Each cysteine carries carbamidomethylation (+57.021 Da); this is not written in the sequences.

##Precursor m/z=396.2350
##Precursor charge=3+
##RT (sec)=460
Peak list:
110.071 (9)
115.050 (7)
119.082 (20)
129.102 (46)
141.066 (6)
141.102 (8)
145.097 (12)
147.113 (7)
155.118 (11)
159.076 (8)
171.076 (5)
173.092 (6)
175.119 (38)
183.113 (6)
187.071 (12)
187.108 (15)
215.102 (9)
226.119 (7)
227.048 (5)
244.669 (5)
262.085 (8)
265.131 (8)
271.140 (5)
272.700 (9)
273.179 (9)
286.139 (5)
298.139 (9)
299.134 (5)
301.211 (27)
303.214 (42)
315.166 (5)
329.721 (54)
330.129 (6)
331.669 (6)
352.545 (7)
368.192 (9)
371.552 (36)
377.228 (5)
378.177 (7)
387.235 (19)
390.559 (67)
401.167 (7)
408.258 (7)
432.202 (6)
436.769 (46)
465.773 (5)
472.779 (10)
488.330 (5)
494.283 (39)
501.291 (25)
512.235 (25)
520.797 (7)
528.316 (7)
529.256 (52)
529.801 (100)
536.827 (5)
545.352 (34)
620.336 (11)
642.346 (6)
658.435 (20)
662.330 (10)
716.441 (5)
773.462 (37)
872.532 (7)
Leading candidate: KADVDLK[GG]KR (secure, 98%)
Intensity explained: 65%
Taxon: Phaffia rhodozyma
Observed mass: 1185.683 Da
Peak assignments: [(175.119, "y_1"), (303.214, "y_2"), (545.352, "y_3"), (273.179, "y_3^2"), (658.435, "y_4"), (329.721, "y_4^2"), (773.462, "y_5"), (387.235, "y_5^2"), (872.532, "y_6"), (436.769, "y_6^2"), (494.283, "y_7^2"), (529.801, "y_8^2"), (315.166, "b_3"), (529.256, "b_5"), (265.131, "b_5^2"), (642.346, "b_6"), (520.797, "y_8-18^2"), (183.113, "b_2-17"), (298.139, "b_3-17"), (512.235, "b_5-17"), (390.559, "precursor-17^3"), (159.076, "internal AD-28"), (187.071, "internal AD"), (187.108, "internal DV-28"), (215.102, "internal DV"), (286.139, "internal ADV"), (330.129, "internal DVD"), (401.167, "internal ADVD")]

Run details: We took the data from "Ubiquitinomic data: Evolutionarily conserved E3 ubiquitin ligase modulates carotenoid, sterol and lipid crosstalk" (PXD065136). The sample was sourced from Phaffia rhodozyma. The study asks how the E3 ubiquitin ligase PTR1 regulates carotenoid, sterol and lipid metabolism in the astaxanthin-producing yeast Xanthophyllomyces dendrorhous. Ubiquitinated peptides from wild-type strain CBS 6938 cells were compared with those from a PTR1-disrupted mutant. The sample: strain: CBS 6938; genotype: wild type; material: cells; time: 12 h culture; extract: K-ε-GG ubiquitin remnant peptide enrichment. Digestion: trypsin. Instrument: Q Exactive HF-X; fragmentation: HCD.